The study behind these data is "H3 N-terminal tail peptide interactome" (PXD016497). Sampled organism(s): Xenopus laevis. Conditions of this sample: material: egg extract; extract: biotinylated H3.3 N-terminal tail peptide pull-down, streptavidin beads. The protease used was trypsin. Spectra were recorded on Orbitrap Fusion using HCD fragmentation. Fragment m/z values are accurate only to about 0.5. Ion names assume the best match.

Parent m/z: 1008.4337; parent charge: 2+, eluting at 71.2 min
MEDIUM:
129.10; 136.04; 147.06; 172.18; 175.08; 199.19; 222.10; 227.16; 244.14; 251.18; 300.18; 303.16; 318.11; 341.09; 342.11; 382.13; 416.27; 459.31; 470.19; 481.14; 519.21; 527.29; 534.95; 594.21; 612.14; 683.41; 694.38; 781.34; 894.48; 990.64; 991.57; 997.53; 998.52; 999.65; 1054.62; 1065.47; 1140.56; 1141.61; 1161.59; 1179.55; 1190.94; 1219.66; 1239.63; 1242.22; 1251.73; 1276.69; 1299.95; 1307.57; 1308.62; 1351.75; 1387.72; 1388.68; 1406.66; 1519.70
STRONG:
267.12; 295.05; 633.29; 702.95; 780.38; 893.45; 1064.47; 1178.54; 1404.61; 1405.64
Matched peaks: y12 (1404.61), a2 (267.12), y6 (780.38), y12 isotope (1405.64), y9 (1064.47), y12^2 (702.95), y10 (1178.54), y5 (633.29), b2 (295.05), y7 (893.45), y1 (175.08), immonium Y (136.04), y6 isotope (781.34), y4 (519.21), y11 (1307.57), y9 isotope (1065.47), y3 (416.27), y2 (303.16), y10 isotope (1179.55), b5 (612.14), y11 isotope (1308.62), b3 (382.13), y7 isotope (894.48), y13 (1519.70), precursor-H2O^2 (999.65), b5-H2O (594.21)
Peptide: MYSDDPENGNIFNCIQR (99%)
PTMs: none
Molecular formula: C84H126N24O30S2
Calculated mass: 2014.8513 Da
Mass error: +0.8 ppm
Explained intensity: 63%
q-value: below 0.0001
Source protein: Glutathione S-transferase 3, mitochondrial (mgst3.S, Q6DJQ1)
Residues: 43-59
Species: Xenopus laevis